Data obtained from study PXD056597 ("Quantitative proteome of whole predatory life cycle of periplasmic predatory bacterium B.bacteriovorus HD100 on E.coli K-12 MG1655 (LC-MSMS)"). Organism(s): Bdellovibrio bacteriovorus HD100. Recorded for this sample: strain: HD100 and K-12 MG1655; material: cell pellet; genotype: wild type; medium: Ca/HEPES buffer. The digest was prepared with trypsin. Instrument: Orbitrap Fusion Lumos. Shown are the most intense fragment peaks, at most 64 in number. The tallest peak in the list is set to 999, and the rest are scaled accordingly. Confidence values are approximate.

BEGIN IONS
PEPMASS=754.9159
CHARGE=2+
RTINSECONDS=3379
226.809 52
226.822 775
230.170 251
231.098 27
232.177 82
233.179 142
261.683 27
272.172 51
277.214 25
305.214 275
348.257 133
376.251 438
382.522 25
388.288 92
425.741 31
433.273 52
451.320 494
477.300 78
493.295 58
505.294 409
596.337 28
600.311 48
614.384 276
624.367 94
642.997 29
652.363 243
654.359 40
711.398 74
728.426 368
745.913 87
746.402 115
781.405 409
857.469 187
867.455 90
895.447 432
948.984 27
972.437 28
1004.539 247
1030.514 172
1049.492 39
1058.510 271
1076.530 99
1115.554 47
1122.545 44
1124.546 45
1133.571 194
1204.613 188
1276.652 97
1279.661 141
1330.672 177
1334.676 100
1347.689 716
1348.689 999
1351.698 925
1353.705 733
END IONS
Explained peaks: 305.21 whole tag | 348.26 a1 | 376.25 b1 | 451.32 y1 | 477.30 a2 | 505.29 b2 | 614.38 y2 | 624.37 a3 | 652.36 b3 | 711.40 y3-NH3 | 728.43 y3 | 745.91 precursor-H2O++ | 746.40 precursor-NH3++ | 781.41 b4 | 857.47 y4 | 867.46 a5 | 895.45 b5 | 1004.54 y5 | 1030.51 a6 | 1058.51 b6 | 1133.57 y6
Best hit: [TMTpro]-AEFENYK[TMTpro], probability 0.99
Molecular formula: C57[13C]14H107N11[15N]4O20
Calculated mass: 1507.8168 Da
Precursor mass error: +0.3 ppm
Cleavages seen: 6 of 6
Organism: Bdellovibrio bacteriovorus
Residues the ladder does not order: none